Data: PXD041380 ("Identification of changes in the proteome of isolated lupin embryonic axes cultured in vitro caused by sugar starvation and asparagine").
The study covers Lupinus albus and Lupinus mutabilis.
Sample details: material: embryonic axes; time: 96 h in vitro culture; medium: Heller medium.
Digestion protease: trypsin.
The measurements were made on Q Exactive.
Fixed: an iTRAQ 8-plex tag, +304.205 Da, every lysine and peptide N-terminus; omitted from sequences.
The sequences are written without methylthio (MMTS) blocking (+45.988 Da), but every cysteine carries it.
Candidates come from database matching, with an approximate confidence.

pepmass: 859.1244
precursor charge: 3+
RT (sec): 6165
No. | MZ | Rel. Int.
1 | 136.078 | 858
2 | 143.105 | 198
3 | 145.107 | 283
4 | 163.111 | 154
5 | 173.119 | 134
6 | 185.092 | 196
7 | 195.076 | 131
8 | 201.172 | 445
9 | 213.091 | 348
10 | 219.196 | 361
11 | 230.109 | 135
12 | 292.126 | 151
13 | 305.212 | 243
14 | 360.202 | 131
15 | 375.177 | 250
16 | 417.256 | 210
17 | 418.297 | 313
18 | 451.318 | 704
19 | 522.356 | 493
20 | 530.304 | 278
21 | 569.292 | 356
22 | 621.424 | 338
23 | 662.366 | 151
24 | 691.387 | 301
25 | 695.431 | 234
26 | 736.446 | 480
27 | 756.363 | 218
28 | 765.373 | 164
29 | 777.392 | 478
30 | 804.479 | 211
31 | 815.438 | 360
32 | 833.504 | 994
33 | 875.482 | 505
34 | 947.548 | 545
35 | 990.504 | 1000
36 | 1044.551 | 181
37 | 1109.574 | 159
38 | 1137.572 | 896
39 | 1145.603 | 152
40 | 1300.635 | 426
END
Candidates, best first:
#1 LEDDVNFYQTVNPDVAK	very strong
Molecular formula: C101[13C]14H179N27[15N]2O37 | Monoisotopic mass: 2574.3427 Da | Share of listed intensity explained: 59% | Bonds covered: 12 of 16 | Observed mass: 2574.351 Da | Order not fixed by the main ion series: E2-D3, V5-N6, Q9-V11
Ions assigned:
ion	m/z
y1	451.318
y2	522.356
y3	621.424
y4	736.446
y5	833.504
y5 2+	417.256
y6	947.548
b1	418.297
b3	662.366
b4	777.392
b6	990.504
b7	1137.572
b8	1300.635
a7	1109.574
imm(Y)	136.078
tag ion	305.212